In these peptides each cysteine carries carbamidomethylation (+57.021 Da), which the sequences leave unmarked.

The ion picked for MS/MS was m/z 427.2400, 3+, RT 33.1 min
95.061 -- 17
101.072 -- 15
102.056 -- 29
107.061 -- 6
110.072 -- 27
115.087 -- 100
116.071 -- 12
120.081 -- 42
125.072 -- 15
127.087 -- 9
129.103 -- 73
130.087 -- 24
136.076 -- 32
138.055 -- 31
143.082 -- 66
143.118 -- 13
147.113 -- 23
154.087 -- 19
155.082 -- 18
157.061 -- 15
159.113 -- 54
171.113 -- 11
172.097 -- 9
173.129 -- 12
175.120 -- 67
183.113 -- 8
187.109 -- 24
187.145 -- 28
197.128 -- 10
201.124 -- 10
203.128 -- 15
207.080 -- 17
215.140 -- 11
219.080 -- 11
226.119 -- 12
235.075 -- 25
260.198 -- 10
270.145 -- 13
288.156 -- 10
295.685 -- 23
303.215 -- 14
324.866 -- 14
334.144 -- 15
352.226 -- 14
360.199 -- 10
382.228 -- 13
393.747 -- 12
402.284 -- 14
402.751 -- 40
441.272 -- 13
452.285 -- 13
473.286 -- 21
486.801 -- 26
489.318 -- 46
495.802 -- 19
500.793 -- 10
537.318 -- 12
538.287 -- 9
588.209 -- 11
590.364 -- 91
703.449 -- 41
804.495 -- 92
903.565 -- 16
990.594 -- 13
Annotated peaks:
115.087 a2
125.072 b2-H2O
143.082 b2
159.113 int(SV-CO)
173.129 int(VT-CO)
175.120 y1
183.113 int(VT-H2O)
187.109 int(SV)
187.145 int(TL-CO)
197.128 int(TL-H2O)
201.124 int(VT)
207.080 int(M[Oxidation]S-CO)
215.140 int(TL)
219.080 int(AM[Oxidation])
226.119 b3-CH4SO
235.075 int(M[Oxidation]S)
270.145 int(SVT-H2O)
288.156 int(SVT)
295.685 y5^2
303.215 y2
334.144 int(M[Oxidation]SV)
352.226 y6^2
393.747 y7-H2O^2
402.284 y3
402.751 y7^2
452.285 y8^2
486.801 y9-H2O^2
489.318 y4
495.802 y9^2
590.364 y5
703.449 y6
804.495 y7
903.565 y8
990.594 y9
Best candidate: AAM[Oxidation]SVTLTSVKR, probability 99%
Modifications: oxidation on M3 | Formula: C53H98N16O18S | Matched intensity: 64% | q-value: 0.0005 | Measured neutral mass: 1278.698 Da | Order not shown by the fragments: none

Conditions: Species listed for the study: Homo sapiens and Mus musculus. The digest was prepared with trypsin. Precursors were fragmented using HCD; instrument: Q Exactive.